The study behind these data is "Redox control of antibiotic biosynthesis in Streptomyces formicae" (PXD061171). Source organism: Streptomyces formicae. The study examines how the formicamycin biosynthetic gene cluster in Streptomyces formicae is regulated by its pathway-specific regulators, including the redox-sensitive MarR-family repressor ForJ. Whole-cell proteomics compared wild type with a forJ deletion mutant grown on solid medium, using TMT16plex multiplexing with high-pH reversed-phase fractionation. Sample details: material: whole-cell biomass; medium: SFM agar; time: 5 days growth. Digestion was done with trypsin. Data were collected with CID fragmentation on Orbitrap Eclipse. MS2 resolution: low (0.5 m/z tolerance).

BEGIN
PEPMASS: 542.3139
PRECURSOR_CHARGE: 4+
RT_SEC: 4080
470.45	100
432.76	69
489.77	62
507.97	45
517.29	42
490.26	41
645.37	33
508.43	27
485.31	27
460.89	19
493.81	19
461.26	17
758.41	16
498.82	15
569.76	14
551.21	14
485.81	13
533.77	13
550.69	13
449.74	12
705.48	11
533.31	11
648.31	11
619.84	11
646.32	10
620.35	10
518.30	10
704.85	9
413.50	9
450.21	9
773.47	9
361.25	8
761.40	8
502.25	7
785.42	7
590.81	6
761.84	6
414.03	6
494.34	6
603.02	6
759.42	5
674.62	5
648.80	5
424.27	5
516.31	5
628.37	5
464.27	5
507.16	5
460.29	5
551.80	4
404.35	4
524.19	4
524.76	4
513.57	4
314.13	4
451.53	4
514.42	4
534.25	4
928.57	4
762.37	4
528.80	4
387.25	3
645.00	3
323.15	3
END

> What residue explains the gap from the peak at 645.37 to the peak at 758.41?
The match is leucine or isoleucine (L/I): gap 113.04, residue mass 113.08.

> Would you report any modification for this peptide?
Reportable modification: yes; a TMTpro tag on the N-terminus.

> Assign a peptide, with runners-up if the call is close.
(tmtpro)-RLPVTDDHGLLQGVVSR (0.99)

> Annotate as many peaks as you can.
y3 +VSR 361.25; y4 +V 460.29; y5 +G 517.29; y6 +Q 645.37; y6 2+ 323.15; y7 +L 758.41; y9 +GL 928.57; y10 2+ +H 533.77; y11 2+ +D 590.81; b1 +(tmtpro)-R 461.26; b6 2+ 493.81; b8 2+ +DH 619.84; b10 2+ +GL 704.85; b10 3+ 470.45; b11 2+ +L 761.40; b11 3+ 507.97; y12 3+ or b9 3+ 432.76; y12 2+ or b9 2+ 648.31; y5 iso1 518.30; y6 iso1 646.32; y7 iso1 759.42

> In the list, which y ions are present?
y3, y4, y5, y6, y7, y9, y10 and y11.

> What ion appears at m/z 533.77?
m/z: 533.77 | Ion: y10 2+ | Description: the last 10 residues (HGLLQGVVSR), charge 2+